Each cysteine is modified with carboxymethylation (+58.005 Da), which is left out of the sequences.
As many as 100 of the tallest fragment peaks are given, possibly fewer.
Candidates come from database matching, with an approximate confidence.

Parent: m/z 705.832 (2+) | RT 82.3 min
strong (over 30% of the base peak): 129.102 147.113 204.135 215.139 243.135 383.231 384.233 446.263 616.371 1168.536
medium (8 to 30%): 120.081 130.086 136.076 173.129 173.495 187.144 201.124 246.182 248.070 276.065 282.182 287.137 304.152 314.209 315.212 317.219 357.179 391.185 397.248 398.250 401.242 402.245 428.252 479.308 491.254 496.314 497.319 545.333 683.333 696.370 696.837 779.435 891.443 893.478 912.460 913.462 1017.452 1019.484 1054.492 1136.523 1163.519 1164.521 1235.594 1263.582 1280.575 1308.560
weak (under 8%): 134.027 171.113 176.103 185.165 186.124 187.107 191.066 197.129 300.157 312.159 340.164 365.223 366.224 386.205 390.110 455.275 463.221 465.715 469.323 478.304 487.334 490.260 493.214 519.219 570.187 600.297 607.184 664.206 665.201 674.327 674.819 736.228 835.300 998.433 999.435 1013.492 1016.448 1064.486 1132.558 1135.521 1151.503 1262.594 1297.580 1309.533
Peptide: IENCNYAVELGK
Conf.: 0.50
Also possible: LENCNYAVELGK (0.50)
The sequence fits with Ile and with Leu.
Neutral mass: 1409.649 Da
Fragment ions for the first candidate:
ion	m/z
y_1-H2O	129.102
y_1-NH3	130.086
imm(Y)	136.076
y_1	147.113
y_2-H2O	186.124
y_2-NH3	187.107
y_2	204.135
a_2	215.139
b_2	243.135
AVE internal	300.157
y_3	317.219
b_3	357.179
NCN internal	390.110
y_4-H2O	428.252
y_4	446.263
YAVE internal	463.221
y_5	545.333
y_6	616.371
prec-H2O^2+	696.837
y_7	779.435
y_8	893.478
y_9	1054.492
y_10-NH3	1151.503
y_10	1168.536
y_11	1297.580

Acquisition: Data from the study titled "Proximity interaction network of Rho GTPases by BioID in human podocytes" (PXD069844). Material from Homo sapiens was analysed. Doxycycline-induced BirA-Rho GTPase, 50 uM biotin 16 h, RIPA lysis, streptavidin pulldown, gel stacking band, trypsin digestion, nanoLC 3 h gradient, Orbitrap Fusion HCD, Mascot search. Enzyme: trypsin. The instrument used was Orbitrap Fusion.